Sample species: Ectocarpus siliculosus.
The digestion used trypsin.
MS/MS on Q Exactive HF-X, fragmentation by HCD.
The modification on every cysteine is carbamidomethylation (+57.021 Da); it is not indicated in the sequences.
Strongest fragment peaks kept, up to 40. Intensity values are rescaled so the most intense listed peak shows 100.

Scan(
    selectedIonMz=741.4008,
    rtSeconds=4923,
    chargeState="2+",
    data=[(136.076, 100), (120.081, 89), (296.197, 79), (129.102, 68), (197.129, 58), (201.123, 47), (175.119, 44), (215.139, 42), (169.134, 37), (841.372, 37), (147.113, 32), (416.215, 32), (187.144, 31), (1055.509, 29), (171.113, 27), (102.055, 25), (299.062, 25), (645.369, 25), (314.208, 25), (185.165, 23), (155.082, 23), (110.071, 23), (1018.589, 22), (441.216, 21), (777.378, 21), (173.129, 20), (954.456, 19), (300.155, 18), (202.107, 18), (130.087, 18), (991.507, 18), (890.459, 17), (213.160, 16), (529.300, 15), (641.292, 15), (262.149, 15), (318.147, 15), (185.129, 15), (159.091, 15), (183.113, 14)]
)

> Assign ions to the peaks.
147.113 is y1; 441.216 is y3; 641.292 is y5; 841.372 is y7; 954.456 is y8; 1055.509 is y9; 215.139 is b2; 314.208 is b3; 129.102 is y1-H2O; 130.087 is y1-NH3; 777.378 is y7-CH4SO; 890.459 is y8-CH4SO; 991.507 is y9-CH4SO; 197.129 is b2-H2O; 296.197 is b3-H2O; 187.144 is a2; 173.129 is int. TV-CO; 183.113 is int. TV-H2O; 185.129 is int. IA; 185.165 is int. VL-CO; 201.123 is int. TV; 213.160 is int. VL; 102.055 is Imm-E; 120.081 is Imm-F

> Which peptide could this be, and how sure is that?
LTVLTIAEAEFM[Oxidation]K 0.99

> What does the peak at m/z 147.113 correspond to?
Peak m/z 147.113 -> y1: the last residue (K), charge 1+.